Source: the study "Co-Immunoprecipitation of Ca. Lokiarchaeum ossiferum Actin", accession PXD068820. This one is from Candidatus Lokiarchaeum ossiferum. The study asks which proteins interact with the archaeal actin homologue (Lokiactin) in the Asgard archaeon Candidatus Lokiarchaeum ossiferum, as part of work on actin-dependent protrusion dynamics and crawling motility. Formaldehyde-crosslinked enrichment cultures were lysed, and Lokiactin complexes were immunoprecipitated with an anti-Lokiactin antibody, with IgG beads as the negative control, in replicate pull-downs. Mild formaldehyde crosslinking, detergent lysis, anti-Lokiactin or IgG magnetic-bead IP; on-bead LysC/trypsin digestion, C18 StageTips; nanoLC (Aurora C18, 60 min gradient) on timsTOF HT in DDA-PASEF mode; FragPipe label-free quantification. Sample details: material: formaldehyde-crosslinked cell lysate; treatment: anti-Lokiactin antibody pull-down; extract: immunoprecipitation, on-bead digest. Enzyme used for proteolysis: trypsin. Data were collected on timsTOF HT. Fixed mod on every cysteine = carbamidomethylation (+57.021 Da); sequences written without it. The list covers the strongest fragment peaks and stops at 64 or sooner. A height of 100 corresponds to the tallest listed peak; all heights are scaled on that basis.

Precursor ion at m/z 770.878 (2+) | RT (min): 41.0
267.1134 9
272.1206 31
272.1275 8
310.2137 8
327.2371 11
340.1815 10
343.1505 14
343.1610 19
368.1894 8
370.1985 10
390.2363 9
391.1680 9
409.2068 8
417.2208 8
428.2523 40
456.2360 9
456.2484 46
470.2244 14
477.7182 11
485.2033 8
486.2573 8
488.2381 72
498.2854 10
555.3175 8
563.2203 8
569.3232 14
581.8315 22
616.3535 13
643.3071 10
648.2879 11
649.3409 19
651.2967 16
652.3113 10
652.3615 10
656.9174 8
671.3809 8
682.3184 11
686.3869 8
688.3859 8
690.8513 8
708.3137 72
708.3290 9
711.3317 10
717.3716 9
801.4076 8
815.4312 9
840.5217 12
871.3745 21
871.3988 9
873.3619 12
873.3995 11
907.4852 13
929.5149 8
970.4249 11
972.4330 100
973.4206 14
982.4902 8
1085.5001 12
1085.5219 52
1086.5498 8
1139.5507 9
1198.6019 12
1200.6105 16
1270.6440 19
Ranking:
* AAEAILTYGYPEDK: secure, 99%
Formula: C70H105N15O24
Share of listed intensity explained: 51%
Backbone bonds with an ion: 8 of 13
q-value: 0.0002
Source protein: Inosine-5'-monophosphate dehydrogenase (NEF87_001438, A0ABY6HPA0)
Residues: 311-324
Organism: Candidatus Lokiarchaeum
Precursor neutral mass: 1539.741 Da
Interpreted peaks: b3+ 272.1275 | b4+ 343.1610 | a5+ 428.2523 | b5+ 456.2484 | y4-H2O+ 470.2244 | y8-H2O++ 477.7182 | int(TYGY) 485.2033 | y4+ 488.2381 | b6+ 569.3232 | y5+ 651.2967 | b7-H2O+ 652.3615 | y12-H2O++ 690.8513 | y6+ 708.3137 | b8-H2O+ 815.4312 | y7+ 871.3745 | y8+ 972.4330 | y9+ 1085.5219 | y10+ 1198.6019